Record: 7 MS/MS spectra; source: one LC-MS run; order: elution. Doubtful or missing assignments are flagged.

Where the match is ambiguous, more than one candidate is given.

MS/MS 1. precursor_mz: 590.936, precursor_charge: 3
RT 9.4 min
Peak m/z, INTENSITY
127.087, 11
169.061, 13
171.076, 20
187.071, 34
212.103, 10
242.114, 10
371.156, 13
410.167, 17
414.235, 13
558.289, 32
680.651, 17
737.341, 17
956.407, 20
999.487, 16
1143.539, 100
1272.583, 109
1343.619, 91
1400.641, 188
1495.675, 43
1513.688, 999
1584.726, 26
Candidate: EGAP[Oxidation]GAEGSP[Oxidation]GRDGSP[Oxidation]GPK (70%)
Explained peaks: {"y4": 414.235, "y6": 558.289, "y10": 999.487, "y12": 1143.539, "y13": 1272.583, "y14": 1343.619, "y15": 1400.641, "y16": 1513.688, "y17": 1584.726, "b2": 187.071, "b4": 371.156, "y16-18": 1495.675, "b2-18": 169.061, "b5-18": 410.167, "internal P[Oxidation]G": 171.076, "internal GAP[Oxidation]": 242.114}

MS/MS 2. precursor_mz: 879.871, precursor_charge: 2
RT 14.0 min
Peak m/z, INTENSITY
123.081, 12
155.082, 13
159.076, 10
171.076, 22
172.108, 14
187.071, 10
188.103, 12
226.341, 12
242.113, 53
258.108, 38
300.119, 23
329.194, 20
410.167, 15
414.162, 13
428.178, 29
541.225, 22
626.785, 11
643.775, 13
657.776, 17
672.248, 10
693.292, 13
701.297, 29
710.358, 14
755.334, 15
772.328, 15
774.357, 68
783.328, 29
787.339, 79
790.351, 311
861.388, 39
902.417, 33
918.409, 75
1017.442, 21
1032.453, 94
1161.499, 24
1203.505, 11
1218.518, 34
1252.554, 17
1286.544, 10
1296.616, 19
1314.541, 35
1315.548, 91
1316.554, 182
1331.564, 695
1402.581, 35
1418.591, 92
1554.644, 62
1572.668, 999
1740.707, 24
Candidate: GEPGSP[Oxidation]GENGAP[Oxidation]GQM[Oxidation]GP[Oxidation]R (75%)
Explained peaks: {"y7": 790.351, "y8": 861.388, "y9": 918.409, "y10": 1032.453, "y11": 1161.499, "y12": 1218.518, "y13": 1331.564, "y14": 1418.591, "y16": 1572.668, "b2": 187.071, "b5": 428.178, "b6": 541.225, "y13-17": 1314.541, "y13-17^2": 657.776, "b5-18": 410.167, "a2": 159.076, "internal PG": 155.082, "internal P[Oxidation]G": 171.076, "internal PGS": 242.113, "internal GSP[Oxidation]": 258.108, "internal P[Oxidation]GE": 300.119, "internal P[Oxidation]GEN": 414.162}

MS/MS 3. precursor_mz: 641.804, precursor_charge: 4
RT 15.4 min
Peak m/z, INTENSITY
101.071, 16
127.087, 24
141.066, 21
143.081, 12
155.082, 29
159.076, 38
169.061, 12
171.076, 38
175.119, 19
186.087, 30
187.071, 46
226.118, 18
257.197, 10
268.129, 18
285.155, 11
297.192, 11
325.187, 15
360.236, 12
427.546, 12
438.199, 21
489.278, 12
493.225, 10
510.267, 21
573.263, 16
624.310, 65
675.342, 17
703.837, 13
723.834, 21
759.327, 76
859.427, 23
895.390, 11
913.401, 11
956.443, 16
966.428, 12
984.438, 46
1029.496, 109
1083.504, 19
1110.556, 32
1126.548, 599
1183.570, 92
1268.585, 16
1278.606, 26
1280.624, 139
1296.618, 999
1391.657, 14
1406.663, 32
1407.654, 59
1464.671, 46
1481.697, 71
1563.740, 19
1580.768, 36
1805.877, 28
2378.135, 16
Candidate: GESGNKGEPGAVGQP[Oxidation]GPP[Oxidation]GPSGEEGKR (75%)
Explained peaks: {"y1": 175.119, "y3": 360.236, "y4": 489.278, "y6": 675.342, "y8": 859.427, "y10": 1029.496, "y11": 1126.548, "y12": 1183.570, "y13": 1296.618, "y15": 1481.697, "y16": 1580.768, "y19": 1805.877, "y25": 2378.135, "b2": 187.071, "b6": 573.263, "b8": 759.327, "b10": 913.401, "b11": 984.438, "b12": 1083.504, "b14": 1268.585, "y13-18": 1278.606, "y14-18": 1406.663, "y14-17": 1407.654, "y14-18^2": 703.837, "y15-17": 1464.671, "y16-17": 1563.740, "b2-18": 169.061, "b10-18": 895.390, "b11-18": 966.428, "a2": 159.076, "a11": 956.443, "internal PG-28": 127.087, "internal P[Oxidation]G-28": 143.081, "internal PG": 155.082, "internal P[Oxidation]G": 171.076, "internal GQ": 186.087, "internal PGA": 226.118, "internal P[Oxidation]GP": 268.129, "internal VGQ": 285.155, "internal PGAV": 325.187, "internal P[Oxidation]GPP[Oxidation]G": 438.199, "internal PGAVGQ": 510.267, "immonium Q": 101.071}

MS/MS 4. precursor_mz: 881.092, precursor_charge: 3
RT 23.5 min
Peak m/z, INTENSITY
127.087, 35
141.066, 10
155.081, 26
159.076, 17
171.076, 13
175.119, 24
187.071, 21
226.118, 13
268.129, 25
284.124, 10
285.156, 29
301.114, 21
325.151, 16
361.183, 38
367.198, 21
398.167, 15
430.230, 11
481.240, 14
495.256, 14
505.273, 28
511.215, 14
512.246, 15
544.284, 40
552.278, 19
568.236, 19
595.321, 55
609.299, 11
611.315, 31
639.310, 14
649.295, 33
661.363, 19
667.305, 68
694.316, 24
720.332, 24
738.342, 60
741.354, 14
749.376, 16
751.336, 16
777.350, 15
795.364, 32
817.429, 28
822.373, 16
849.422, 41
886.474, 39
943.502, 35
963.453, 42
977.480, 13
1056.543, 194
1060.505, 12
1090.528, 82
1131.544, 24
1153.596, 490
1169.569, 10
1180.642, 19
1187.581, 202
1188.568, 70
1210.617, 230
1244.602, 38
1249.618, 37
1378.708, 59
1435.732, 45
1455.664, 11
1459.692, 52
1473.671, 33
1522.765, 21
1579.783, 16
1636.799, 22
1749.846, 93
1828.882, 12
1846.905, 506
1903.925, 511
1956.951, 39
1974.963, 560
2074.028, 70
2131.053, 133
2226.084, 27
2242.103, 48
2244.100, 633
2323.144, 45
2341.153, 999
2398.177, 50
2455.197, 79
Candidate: unassigned

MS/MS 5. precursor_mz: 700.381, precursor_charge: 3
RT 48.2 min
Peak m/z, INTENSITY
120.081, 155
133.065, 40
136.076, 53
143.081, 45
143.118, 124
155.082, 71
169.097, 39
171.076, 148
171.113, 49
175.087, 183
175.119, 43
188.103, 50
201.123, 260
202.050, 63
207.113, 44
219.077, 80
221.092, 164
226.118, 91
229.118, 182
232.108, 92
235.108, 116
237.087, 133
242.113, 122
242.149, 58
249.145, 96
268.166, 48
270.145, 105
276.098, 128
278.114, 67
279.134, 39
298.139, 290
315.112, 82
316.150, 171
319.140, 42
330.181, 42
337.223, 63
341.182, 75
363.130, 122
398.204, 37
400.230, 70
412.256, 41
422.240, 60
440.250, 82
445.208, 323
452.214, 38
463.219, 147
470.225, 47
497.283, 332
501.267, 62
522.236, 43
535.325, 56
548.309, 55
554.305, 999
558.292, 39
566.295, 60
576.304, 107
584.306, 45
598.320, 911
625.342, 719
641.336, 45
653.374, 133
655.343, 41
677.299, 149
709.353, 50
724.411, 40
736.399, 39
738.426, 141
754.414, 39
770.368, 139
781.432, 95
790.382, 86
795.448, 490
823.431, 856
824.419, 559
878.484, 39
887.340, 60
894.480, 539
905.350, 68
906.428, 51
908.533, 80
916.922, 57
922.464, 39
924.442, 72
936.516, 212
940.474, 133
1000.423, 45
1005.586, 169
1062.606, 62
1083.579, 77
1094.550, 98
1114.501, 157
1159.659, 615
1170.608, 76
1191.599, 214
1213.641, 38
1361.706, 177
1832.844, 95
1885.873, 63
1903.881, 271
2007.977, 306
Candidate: GLP[Oxidation]GVAGSVGEPGPLGIAGPPGAR (65%)
Explained peaks: {"y1": 175.119, "y4": 400.230, "y5": 497.283, "y5^2": 249.145, "y6": 554.305, "y7": 625.342, "y8": 738.426, "y9": 795.448, "y10": 908.533, "y11": 1005.586, "y12": 1062.606, "y13": 1159.659, "b2": 171.113, "b4": 341.182, "b5": 440.250, "b8": 655.343, "b9": 754.414, "b11": 940.474, "b13": 1094.550, "b14": 1191.599, "b16": 1361.706, "b5-18": 422.240, "b9-18": 736.399, "b11-18": 922.464, "a2": 143.118, "a5": 412.256, "internal AGP": 226.118, "internal GIA": 242.149, "internal GPL": 268.166, "internal P[Oxidation]GV": 270.145, "internal P[Oxidation]GVAG": 398.204, "internal PGPLGI": 535.325}

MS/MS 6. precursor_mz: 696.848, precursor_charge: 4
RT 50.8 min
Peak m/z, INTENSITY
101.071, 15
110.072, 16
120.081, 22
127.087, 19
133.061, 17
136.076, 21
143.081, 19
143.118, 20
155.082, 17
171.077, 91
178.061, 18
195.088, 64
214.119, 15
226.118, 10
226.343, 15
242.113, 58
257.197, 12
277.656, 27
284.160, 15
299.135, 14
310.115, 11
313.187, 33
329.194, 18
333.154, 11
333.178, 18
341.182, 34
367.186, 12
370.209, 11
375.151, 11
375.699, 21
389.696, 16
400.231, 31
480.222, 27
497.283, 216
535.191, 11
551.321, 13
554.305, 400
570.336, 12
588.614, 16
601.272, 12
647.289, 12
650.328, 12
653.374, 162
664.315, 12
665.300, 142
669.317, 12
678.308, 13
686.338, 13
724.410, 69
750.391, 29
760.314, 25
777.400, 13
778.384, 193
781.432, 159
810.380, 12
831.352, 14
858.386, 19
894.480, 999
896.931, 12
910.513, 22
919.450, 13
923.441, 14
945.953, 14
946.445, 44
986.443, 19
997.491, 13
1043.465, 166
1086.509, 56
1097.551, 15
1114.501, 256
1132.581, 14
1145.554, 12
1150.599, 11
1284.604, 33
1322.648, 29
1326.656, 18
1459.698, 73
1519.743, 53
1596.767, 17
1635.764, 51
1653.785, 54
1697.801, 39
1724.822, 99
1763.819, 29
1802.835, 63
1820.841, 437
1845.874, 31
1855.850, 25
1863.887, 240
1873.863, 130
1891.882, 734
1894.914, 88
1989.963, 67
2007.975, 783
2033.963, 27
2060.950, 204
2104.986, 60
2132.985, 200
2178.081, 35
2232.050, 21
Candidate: GHN[Deamidated]GLQGLPGLAGHHGDQGAPGTVGPAGPR selected as M+1 (80%); or GHN[Deamidated]GLQGLPGLAGHHGDQ[Deamidated]GAPGTVGPAGPR (10%)
Deamidation and a 13C precursor both add about 1 Da.
Protein match: Collagen type I alpha 2 chain (COL1A2, A0A8C6E6G6)
Explained peaks (first sequence): {"y3": 329.194, "y4": 400.231, "y5": 497.283, "y6": 554.305, "y6^2": 277.656, "y7": 653.374, "b2": 195.088, "b3": 310.115, "b5": 480.222, "b7": 665.300, "b7^2": 333.154, "b8": 778.384, "b8^2": 389.696, "b17^2": 810.380, "b7-18": 647.289, "a8": 750.391, "internal GAP": 226.118, "immonium Q": 101.071, "immonium H": 110.072}

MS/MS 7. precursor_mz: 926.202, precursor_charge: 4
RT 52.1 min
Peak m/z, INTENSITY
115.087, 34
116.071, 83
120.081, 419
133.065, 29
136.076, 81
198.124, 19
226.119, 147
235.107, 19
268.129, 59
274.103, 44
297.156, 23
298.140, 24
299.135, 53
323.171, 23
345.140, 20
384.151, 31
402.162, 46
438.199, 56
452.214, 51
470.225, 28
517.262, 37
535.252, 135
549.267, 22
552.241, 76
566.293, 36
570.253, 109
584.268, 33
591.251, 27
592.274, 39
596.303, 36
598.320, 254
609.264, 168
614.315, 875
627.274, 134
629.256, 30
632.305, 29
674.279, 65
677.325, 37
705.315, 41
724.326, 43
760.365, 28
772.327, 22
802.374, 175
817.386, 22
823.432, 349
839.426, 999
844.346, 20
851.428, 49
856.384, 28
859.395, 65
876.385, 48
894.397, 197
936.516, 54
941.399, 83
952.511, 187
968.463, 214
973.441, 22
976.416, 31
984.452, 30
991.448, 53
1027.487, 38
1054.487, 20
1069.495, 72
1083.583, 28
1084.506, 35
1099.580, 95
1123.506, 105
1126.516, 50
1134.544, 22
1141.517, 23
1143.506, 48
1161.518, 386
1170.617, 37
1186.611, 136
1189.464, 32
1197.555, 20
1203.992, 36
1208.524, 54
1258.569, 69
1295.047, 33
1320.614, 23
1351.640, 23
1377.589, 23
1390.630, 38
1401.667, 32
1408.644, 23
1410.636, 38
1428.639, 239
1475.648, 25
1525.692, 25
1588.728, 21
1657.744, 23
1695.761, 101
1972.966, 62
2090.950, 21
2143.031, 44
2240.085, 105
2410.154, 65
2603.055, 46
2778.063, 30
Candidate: GPPGPPGKDGEDGTN[Deamidated]GPPGPPGPPGPPGLGGHFAAQYDGK (25%); or GPPGPPGKDGEDGTNGPPGPPGPPGPPGLGGHFAAQYDGK selected as M+1 (10%)
Deamidation and a 13C precursor both add about 1 Da.
Explained peaks (first sequence): {"y12^2": 632.305, "y13": 1320.614, "y24^2": 1134.544, "b13": 1161.518, "b15": 1377.589, "y5-18": 592.274, "b13-18": 1143.506, "immonium F": 120.081, "immonium Y": 136.076}

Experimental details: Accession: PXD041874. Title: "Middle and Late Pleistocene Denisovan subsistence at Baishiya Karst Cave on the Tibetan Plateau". Bone powder (10-30 mg) extracted with ammonium bicarbonate at 65 °C and/or HCl demineralization, trypsin digestion, C18 ZipTip clean-up; EASY-nLC 1200, 77 min gradient, Orbitrap Exploris 480, data-dependent HCD MS/MS. Sample conditions: material: bone; setting: modern reference specimen. The digesting enzyme was trypsin. Instrument = Orbitrap Exploris 480.